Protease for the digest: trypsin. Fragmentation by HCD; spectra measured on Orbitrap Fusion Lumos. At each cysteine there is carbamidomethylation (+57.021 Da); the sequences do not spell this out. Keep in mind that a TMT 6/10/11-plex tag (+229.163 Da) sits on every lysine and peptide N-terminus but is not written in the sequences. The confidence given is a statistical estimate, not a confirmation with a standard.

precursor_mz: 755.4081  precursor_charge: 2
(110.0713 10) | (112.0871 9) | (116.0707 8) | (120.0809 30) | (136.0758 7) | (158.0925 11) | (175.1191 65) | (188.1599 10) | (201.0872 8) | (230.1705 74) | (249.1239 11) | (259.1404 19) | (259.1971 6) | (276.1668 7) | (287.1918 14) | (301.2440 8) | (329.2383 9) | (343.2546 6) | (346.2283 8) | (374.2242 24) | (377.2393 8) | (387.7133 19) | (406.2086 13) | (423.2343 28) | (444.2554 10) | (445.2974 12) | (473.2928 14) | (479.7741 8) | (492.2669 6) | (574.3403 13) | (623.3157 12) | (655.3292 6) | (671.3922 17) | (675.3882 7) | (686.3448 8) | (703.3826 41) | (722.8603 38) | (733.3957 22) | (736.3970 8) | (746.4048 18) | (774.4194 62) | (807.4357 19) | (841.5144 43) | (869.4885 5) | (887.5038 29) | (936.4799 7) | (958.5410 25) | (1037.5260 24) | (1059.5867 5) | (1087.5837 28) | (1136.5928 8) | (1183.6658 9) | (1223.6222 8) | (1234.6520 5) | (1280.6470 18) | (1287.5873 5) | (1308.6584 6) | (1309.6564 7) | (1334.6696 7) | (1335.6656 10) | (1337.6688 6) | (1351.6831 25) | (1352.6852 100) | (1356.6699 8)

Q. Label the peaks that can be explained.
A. [(175.1191, "y1 +R"), (276.1668, "y2 +T"), (423.2343, "y3 +F"), (623.3157, "y5 +AE"), (736.3970, "y6 +I"), (807.4357, "y7 +A"), (936.4799, "y8 +E"), (1037.5260, "y9 +T"), (1136.5928, "y10 +V"), (1223.6222, "y11 +S"), (287.1918, "b1 +G"), (374.2242, "b2 +S"), (473.2928, "b3 +V"), (574.3403, "b4 +T"), (703.3826, "b5 +E"), (774.4194, "b6 +A"), (887.5038, "b7 +I"), (958.5410, "b8 +A"), (1087.5837, "b9 +E"), (1234.6520, "b10 +F"), (158.0925, "y1-NH3"), (259.1404, "y2-NH3"), (406.2086, "y3-NH3"), (869.4885, "b7-H2O"), (259.1971, "a1"), (346.2283, "a2"), (445.2974, "a3"), (675.3882, "a5"), (1059.5867, "a9"), (746.4048, "prec-H2O^2"), (201.0872, "int. EA"), (249.1239, "int. FT"), (112.0871, "imm(R-NH3)"), (120.0809, "imm(F)"), (230.1705, "tag ion")]

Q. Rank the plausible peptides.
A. GSVTEAIAEFTR, probability 0.99

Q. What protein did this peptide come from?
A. Ribosomal RNA small subunit methyltransferase I (rsmI, Q31RW3), residues 203 to 214.